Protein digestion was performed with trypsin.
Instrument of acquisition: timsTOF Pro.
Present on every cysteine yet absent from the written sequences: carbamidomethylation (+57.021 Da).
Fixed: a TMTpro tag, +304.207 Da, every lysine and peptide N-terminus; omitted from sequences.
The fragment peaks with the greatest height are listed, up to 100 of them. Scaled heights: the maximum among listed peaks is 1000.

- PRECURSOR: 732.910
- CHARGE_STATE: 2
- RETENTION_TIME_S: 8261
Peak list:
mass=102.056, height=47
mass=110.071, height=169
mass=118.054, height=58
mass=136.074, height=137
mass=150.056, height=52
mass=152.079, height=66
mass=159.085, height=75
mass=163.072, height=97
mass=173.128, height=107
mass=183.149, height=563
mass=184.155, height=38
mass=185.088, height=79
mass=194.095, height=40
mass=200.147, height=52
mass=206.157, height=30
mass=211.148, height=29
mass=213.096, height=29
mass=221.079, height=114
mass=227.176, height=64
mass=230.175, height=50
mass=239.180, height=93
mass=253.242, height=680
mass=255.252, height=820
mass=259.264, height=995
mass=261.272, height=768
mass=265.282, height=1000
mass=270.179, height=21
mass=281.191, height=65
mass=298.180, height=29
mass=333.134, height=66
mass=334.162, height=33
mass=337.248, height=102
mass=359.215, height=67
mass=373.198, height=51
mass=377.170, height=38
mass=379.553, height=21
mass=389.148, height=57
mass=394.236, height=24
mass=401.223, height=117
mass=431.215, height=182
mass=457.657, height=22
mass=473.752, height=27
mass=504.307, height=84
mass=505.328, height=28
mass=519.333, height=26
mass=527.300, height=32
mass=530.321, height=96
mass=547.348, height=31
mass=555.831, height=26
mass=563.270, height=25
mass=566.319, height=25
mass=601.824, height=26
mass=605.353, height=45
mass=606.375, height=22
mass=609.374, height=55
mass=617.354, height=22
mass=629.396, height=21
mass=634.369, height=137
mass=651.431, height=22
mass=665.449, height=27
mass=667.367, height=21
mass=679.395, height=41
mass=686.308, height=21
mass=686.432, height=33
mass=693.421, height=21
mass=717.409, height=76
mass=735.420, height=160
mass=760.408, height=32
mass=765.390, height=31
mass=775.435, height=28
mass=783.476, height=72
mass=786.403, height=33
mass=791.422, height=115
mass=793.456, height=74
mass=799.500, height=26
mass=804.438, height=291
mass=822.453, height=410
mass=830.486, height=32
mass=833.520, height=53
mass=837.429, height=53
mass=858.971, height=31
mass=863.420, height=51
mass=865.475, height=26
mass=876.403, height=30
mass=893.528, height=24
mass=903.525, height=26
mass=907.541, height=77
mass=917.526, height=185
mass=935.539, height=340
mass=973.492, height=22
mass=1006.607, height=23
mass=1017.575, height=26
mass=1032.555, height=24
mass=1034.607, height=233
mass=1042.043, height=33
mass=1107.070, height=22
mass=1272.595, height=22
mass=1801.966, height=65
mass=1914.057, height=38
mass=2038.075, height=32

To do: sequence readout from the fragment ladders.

The precursor sits at m/z 732.910 with charge 2+, so the neutral mass is 1463.805 Da.

y series | from C-terminus | start H2O + H+ (19.018):
y2 221.079: +202.061 = possibly A + M, or D + S
y3 334.162: +113.083 = L/I
y4 431.215: +97.053 = P
Delta (MH+ - last y): 1033.60 = a gap that this step does not resolve

b ladder as read from the N-terminus, with a proton (1.007) as the base:
b2 505.328: +504.321 = possibly L/I + S, or T + V, after taking off the terminal +304.21
b3 634.369: +129.041 = E
b4 735.420: +101.051 = T
b5 822.453: +87.033 = S
b6 935.539: +113.086 = L/I
b7 1034.607: +99.068 = V

The steps fix <gap 504.321>ETSLVPL<gap 202.061>, where a mass stands for residues that they leave open. Read L as L or I.

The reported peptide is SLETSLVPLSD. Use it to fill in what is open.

Gap 504.321 -> (+304.21)-SL (504.323)
Gap 202.061 -> SD (202.059)
Calculated mass 1463.804 Da; observed 1463.805 Da.

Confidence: near certain, 99%
Fragment assignments:
m/z 102.056: imm(E)
m/z 221.079: y2
m/z 334.162: y3
m/z 431.215: y4
m/z 505.328: b2
m/z 606.375: a3
m/z 634.369: b3
m/z 717.409: b4-H2O
m/z 735.420: b4
m/z 804.438: b5-H2O
m/z 822.453: b5
m/z 907.541: a6
m/z 917.526: b6-H2O
m/z 935.539: b6
m/z 1006.607: a7
m/z 1034.607: b7